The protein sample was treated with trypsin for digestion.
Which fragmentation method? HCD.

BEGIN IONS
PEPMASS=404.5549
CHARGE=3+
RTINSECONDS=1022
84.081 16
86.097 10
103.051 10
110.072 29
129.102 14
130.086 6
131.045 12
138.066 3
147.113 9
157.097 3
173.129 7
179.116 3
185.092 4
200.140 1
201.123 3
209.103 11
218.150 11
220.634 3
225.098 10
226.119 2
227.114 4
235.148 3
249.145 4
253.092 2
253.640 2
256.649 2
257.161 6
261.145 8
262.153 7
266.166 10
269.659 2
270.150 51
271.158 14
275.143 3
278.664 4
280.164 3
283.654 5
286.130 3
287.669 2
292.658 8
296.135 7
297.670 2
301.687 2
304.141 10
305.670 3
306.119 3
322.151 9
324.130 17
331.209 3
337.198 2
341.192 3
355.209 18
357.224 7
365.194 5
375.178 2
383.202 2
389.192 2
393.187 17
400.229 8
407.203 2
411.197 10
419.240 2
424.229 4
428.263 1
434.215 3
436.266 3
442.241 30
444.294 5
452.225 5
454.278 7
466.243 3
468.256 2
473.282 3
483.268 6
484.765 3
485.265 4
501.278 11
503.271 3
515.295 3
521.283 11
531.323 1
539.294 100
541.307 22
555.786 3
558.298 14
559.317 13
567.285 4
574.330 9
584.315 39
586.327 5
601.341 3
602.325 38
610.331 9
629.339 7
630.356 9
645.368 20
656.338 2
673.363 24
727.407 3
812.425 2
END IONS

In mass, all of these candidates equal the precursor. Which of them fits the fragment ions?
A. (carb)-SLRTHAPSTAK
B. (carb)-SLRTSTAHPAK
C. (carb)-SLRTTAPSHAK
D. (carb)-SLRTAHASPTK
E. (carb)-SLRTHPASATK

The answer is (carb)-SLRTTAPSHAK, option C. Totals of matched b and y ions: 9 for A, 9 for B, 16 for C, 7 for D and 8 for E.

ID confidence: 0.99
Assigned peaks: immonium K-NH3 = 84.081 | immonium L/I = 86.097 | a_1+ = 103.051 | immonium H = 110.072 | y_1-H2O+ = 129.102 | y_1-NH3+ = 130.086 | b_1+ = 131.045 | y_1+ = 147.113 | PS-CO internal = 157.097 | PS internal = 185.092 | y_2-H2O+ = 200.140 | y_2-NH3+ = 201.123 | HA internal = 209.103 | y_2+ = 218.150 | SH internal = 225.098 | b_2-H2O+ = 226.119 | y_5-H2O++ = 261.145 | y_5++ = 270.150 | b_5-H2O++ = 292.658 | SHA internal = 296.135 | PSH-H2O internal = 304.141 | y_6++ = 305.670 | PSH internal = 322.151 | y_3-H2O+ = 337.198 | y_3+ = 355.209 | b_3-NH3+ = 383.202 | APSH internal = 393.187 | b_3+ = 400.229 | y_4-H2O+ = 424.229 | y_4+ = 442.241 | a_4+ = 473.282 | b_4-H2O+ = 483.268 | y_9++ = 484.765 | y_9++ iso1 = 485.265 | b_4+ = 501.278 | y_5-H2O+ = 521.283 | y_5+ = 539.294 | y_10++ = 541.307 | a_5+ = 574.330 | b_5-H2O+ = 584.315 | b_5+ = 602.325 | y_6+ = 610.331 | a_6+ = 645.368 | b_6-NH3+ = 656.338 | b_6+ = 673.363 | y_8+ = 812.425